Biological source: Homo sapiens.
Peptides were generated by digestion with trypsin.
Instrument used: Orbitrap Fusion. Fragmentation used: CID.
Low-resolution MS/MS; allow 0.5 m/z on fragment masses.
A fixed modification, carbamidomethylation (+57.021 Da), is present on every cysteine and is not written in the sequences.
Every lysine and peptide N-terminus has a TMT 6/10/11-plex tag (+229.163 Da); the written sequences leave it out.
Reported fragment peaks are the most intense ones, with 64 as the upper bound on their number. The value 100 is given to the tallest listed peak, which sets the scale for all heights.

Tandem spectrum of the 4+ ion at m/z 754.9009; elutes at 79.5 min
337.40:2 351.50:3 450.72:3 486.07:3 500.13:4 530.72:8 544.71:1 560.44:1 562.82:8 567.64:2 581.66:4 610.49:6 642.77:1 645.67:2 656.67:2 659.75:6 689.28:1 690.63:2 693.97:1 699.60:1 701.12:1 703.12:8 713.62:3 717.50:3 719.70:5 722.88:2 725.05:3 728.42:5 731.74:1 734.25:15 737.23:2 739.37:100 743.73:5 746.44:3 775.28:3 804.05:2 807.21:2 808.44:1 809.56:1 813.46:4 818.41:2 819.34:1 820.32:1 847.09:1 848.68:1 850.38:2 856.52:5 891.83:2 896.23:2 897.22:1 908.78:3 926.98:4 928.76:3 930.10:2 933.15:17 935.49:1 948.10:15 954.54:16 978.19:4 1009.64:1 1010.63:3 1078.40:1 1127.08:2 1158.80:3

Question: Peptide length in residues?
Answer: The peptide is 19 residues long.

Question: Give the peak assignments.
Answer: 1158.80 -> y17++, 703.12 -> b9++

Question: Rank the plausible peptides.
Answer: NKPTVYGVSPNYDKWEM(ox)ER (95%)

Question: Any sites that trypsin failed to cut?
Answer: The count is 1, after K14.

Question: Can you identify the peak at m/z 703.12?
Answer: It is b9++ at m/z 703.12: the first 9 residues (NKPTVYGVS), charge 2+.